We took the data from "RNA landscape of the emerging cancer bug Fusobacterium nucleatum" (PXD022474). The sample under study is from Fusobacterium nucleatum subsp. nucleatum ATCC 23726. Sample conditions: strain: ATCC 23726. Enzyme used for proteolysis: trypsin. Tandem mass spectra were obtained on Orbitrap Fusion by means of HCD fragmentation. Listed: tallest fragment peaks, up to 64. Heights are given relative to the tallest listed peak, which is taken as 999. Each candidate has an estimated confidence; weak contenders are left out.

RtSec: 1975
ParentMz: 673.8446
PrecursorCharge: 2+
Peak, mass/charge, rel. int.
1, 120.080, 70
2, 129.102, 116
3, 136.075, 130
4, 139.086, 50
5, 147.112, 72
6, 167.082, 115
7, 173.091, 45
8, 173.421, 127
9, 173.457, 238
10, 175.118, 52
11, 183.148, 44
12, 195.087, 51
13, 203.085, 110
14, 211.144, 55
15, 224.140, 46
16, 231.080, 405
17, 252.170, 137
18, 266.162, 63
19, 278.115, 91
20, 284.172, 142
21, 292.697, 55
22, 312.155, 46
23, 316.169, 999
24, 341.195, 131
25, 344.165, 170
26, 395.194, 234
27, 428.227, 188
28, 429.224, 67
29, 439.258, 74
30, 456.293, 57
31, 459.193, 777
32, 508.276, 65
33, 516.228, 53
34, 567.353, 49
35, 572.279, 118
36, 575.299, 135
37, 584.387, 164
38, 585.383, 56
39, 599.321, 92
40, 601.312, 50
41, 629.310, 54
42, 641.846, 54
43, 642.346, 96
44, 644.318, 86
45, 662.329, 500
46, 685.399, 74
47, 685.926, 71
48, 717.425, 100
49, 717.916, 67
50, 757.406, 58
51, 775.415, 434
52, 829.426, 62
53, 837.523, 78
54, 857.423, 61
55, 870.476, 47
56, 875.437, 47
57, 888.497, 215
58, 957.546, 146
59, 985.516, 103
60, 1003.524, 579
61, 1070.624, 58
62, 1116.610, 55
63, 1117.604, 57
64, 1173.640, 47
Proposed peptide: [Acetyl]-MGIDLLSFSGHK
How sure: 90%
Runners-up: -
PTMs: acetylation on the N-terminus | Chemical formula: C60H95N15O18S | Theoretical neutral mass: 1345.6700 Da | Error: +3.4 ppm | Explained intensity: 64% | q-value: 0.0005 | Protein match: Cysteine desulfurase (nifS, D5RE20) | Residues: 190-201 | Taxon: Fusobacterium nucleatum | Precursor neutral mass: 1345.675 Da
Peaks accounted for:
m/z 120.08: imm F
m/z 129.10: y1-H2O
m/z 147.11: y1
m/z 195.09: GH internal
m/z 203.09: a2
m/z 231.08: b2
m/z 266.16: y2-H2O
m/z 284.17: y2
m/z 316.17: a3
m/z 341.20: y3
m/z 344.17: b3
m/z 428.23: y4
m/z 459.19: b4
m/z 572.28: b5
m/z 575.30: y5
m/z 644.32: y6-H2O
m/z 662.33: y6
m/z 757.41: y7-H2O
m/z 775.42: y7
m/z 888.50: y8
m/z 985.52: y9-H2O
m/z 1003.52: y9
m/z 1116.61: y10
m/z 1117.60: y10 iso1
m/z 1173.64: y11